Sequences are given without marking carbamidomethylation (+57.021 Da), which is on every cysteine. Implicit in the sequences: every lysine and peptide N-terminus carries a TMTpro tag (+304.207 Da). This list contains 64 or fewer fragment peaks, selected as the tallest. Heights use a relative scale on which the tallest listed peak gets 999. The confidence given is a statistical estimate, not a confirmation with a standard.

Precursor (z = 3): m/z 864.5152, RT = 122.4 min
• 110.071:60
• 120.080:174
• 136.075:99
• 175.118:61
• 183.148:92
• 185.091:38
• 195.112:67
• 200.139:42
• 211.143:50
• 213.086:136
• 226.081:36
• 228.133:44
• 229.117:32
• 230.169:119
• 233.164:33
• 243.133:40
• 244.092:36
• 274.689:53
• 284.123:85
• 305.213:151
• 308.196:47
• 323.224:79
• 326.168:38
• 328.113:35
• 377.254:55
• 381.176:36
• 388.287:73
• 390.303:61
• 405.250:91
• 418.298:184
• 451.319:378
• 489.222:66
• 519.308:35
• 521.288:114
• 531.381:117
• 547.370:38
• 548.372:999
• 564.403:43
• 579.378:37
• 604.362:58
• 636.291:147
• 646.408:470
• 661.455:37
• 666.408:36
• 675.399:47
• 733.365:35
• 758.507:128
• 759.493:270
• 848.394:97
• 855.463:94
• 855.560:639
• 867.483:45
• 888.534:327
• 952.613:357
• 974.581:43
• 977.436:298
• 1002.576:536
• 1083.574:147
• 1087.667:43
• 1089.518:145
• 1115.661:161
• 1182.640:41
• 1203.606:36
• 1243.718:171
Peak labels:
m/z 451.319: y1+ +K
m/z 548.372: y2+ +P
m/z 274.689: y2++
m/z 661.455: y3+ +I
m/z 758.507: y4+ +P
m/z 855.560: y5+ +P
m/z 952.613: y6+ +P
m/z 418.298: b1+ +L
m/z 531.381: b2+ +L
m/z 646.408: b3+ +D
m/z 759.493: b4+ +L
m/z 888.534: b5+ +E
m/z 1002.576: b6+ +N
m/z 1115.661: b7+ +I
m/z 1243.718: b8+ +Q
m/z 390.303: a1+
m/z 974.581: a6+
m/z 1087.667: a7+
m/z 183.148: IP-CO internal
m/z 185.091: PD-CO internal
m/z 195.112: PP internal
m/z 200.139: NI-CO internal
m/z 211.143: IP internal
m/z 213.086: PD internal
m/z 226.081: EN-H2O internal
m/z 228.133: NI internal
m/z 229.117: LD internal
m/z 243.133: LE internal
m/z 244.092: EN internal
m/z 284.123: PDA internal
m/z 308.196: PPI internal
m/z 326.168: IPD internal
m/z 381.176: PDAP internal
m/z 405.250: PPPI internal
m/z 305.213: whole tag
Potential peptides: {"LLDLENIQIPDAPPPIPK": "99%"}
Modified residues: only the fixed ones | Formula: C108[13C]14H201N23[15N]4O33 | Theoretical neutral mass: 2590.5231 Da | Precursor error: +0.3 ppm | Share of listed intensity explained: 72% | Backbone bonds with an ion: 14 of 17 | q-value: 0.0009 | Precursor neutral mass: 2590.524 Da | Order not fixed by the main ion series: I9-A12
Further peaks fit a co-eluting peptide: SEPDDELLFDFLNSSQK [z=3] - b2+ 521.288, y2+ 579.378, y3+ 666.408, b4+ 733.365, b5+ 848.394, y5+ 867.483, b6+ 977.436, b8+ 1203.606

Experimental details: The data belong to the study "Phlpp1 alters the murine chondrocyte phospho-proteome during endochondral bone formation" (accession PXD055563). Material from Mus musculus was analysed. Experimental condition: material: chondrocytes; extract: total protein (unenriched); fraction: 11. Peptides were produced with trypsin as the protease. Which instrument? Orbitrap Fusion Lumos.